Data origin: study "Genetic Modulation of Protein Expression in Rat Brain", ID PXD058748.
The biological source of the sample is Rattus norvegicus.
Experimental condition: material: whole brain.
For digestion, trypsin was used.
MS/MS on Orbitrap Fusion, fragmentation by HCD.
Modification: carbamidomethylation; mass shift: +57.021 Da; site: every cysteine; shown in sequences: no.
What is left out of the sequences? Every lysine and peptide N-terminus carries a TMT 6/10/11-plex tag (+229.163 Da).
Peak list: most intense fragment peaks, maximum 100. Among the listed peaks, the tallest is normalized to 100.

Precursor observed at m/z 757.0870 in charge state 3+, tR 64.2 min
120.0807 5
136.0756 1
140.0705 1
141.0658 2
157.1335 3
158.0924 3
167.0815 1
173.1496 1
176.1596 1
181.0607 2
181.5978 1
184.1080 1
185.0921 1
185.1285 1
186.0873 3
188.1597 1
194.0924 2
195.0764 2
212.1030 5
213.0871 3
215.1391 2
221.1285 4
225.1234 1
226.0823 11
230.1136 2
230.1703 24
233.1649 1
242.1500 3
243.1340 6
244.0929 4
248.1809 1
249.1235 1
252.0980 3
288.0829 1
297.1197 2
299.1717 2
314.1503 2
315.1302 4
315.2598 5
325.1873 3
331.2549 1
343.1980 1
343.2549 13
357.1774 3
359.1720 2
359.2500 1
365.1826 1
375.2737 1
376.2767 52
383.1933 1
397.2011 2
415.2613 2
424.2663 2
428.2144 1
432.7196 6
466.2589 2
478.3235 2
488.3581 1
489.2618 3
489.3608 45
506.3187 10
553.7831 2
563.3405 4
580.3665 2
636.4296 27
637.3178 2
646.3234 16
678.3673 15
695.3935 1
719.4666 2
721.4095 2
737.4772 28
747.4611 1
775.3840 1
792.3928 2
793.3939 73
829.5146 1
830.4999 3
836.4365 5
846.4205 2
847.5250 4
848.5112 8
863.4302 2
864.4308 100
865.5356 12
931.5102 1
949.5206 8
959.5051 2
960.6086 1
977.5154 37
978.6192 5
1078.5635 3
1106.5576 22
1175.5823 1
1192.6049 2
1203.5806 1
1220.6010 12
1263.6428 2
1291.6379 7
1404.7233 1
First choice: LYGDDALENALQTFIK [0.99]
Calculated mass: 2268.2407 Da
Cleavages seen: 15 of 15
Order not shown by the fragments: none
Assignments:
ion	m/z
b6	864.4308
b5	793.3939
y1	376.2767
y2	489.3608
b7	977.5154
y4	737.4772
y3	636.4296
tag ion	230.1703
b8	1106.5576
b4	678.3673
b1	343.2549
b9	1220.6010
y5	865.5356
int. EN-H2O	226.0823
b2	506.3187
y5-NH3	848.5112
a7	949.5206
b10	1291.6379
int. LE	243.1340
int. QT-H2O	212.1030
a6	836.4365
imm F	120.0807
a1	315.2598
y6	978.6192
y5-H2O	847.5250
int. EN	244.0929
b3	563.3405
int. TF-CO	221.1285
int. ENA	315.1302
a8	1078.5635
int. NA-CO	158.0924
int. NA	186.0873
int. LEN	357.1774
int. AL-CO	157.1335
int. LQ	242.1500
int. LQT-H2O	325.1873
int. ENA-H2O	297.1197
int. NAL	299.1717
int. QT	230.1136
y5-H2O 2+	424.2663
y4-H2O	719.4666
b6-H2O	846.4205
int. LE-CO	215.1391
a10	1263.6428
b7-H2O	959.5051
a9	1192.6049
a2	478.3235
b5-H2O	775.3840
int. ALEN	428.2144
y1-NH3	359.2500
int. LE-H2O	225.1234
b11	1404.7233
int. LQT	343.1980
int. AL	185.1285
b9-NH3	1203.5806
imm Y	136.0756
int. TF	249.1235
y6-H2O	960.6086
int. GDD	288.0829